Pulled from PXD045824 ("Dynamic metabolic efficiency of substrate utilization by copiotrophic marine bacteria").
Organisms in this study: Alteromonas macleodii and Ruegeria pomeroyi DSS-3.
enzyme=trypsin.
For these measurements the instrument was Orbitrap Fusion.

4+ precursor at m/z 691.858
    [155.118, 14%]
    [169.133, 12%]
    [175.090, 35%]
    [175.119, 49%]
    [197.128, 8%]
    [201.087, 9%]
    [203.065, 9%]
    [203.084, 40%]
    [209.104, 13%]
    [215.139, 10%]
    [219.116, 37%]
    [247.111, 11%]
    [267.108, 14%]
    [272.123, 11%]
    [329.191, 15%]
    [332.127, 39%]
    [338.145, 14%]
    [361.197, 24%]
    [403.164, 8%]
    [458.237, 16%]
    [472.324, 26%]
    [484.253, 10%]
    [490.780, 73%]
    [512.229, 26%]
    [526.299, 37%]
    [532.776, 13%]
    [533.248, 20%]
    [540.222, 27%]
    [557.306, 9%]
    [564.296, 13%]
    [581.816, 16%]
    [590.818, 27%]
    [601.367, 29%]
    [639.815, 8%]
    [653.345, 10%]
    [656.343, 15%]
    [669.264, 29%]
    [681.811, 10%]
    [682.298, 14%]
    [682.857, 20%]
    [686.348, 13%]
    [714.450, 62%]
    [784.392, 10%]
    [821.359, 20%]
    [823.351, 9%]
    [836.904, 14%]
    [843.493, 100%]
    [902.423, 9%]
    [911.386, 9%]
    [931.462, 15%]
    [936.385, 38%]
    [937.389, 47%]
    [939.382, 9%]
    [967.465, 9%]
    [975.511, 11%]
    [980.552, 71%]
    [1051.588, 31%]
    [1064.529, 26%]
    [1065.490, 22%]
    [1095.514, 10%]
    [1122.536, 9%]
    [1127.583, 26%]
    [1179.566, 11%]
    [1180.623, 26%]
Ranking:
  M(ox)VGGVTPGKGGMEHLGLPVFNSVHEAK: 0.45
  MVGGVTPGKGGM(ox)EHLGLPVFNSVHEAK: 0.15
What each peak is for the leading candidate:
| m/z | ion |
|---|---|
| 219.12 | a2+ |
| 247.11 | b2+ |
| 484.25 | y4+ |
| 564.30 | y10++ |
| 784.39 | y7+ |
| 931.46 | y8+ |
| 1127.58 | y10+ |